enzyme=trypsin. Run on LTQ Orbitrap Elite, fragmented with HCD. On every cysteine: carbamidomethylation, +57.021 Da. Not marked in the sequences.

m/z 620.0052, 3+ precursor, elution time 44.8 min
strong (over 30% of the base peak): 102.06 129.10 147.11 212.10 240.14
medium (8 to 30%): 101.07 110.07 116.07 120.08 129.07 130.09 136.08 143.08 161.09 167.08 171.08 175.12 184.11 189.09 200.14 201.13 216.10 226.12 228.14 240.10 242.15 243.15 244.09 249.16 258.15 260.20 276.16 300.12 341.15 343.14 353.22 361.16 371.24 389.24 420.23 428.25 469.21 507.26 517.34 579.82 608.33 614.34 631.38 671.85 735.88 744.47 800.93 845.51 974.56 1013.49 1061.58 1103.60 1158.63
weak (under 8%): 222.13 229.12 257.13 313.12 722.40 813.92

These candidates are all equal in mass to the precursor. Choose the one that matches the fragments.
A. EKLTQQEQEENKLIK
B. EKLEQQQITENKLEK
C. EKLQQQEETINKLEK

The peptide is EKLQQQEETINKLEK (C). Matched b and y ions: 5 for A, 8 for B and 11 for C.

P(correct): 0.99
Fragment assignments: 129.10 = y1-H2O, 240.14 = b2-H2O, 102.06 = a1, 147.11 = y1, 101.07 = imm. Q, 631.38 = y5, 130.09 = y1-NH3, 845.51 = y7, 258.15 = b2, 353.22 = b3-H2O, 974.56 = y8, 389.24 = y3, 671.85 = y11-NH3^2, 276.16 = y2, 1103.60 = y9, 735.88 = y12-NH3^2, 800.93 = y13^2, 1013.49 = b8, 517.34 = y4